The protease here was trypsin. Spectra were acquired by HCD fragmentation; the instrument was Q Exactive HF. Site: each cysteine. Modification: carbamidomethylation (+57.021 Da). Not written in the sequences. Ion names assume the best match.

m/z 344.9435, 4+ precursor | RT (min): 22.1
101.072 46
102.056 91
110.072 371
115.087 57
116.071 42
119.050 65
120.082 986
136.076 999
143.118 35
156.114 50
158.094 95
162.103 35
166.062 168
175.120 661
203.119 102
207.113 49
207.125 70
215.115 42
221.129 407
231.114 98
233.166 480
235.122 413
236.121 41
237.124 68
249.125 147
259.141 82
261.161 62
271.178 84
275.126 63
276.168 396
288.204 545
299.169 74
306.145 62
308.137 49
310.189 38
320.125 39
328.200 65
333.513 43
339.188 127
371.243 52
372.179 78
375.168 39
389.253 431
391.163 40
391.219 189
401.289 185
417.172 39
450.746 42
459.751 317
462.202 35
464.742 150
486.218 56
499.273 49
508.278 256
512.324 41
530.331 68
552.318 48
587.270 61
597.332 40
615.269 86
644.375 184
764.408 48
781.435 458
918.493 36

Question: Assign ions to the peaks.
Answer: 102.06 -> imm(E); 110.07 -> imm(H); 120.08 -> imm(F); 158.09 -> y1-NH3; 175.12 -> y1; 207.13 -> int PH-CO; 221.13 -> a2; 231.11 -> b2-H2O; 233.17 -> int FL-CO; 235.12 -> int PH; 249.13 -> b2; 261.16 -> int FL; 271.18 -> y2-NH3; 275.13 -> int HH; 288.20 -> y2; 339.19 -> y8+++; 372.18 -> int PHH; 391.22 -> y6++; 401.29 -> y3; 450.75 -> y7-H2O++; 459.75 -> y7++; 499.27 -> y8-H2O++; 508.28 -> y8++; 512.32 -> y4-H2O; 530.33 -> y4; 615.27 -> int PHHNE; 644.38 -> y5; 764.41 -> y6-NH3; 781.44 -> y6; 918.49 -> y7

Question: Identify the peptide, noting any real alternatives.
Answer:
* TFLPHHNELLR: firm, 99%

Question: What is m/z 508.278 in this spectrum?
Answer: m/z 508.278 is assigned as y8++, that is, the last 8 residues (PHHNELLR), charge 2+.

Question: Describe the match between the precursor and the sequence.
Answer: The theoretical value, m/z 344.9413, yields a relative error of +6.4 ppm.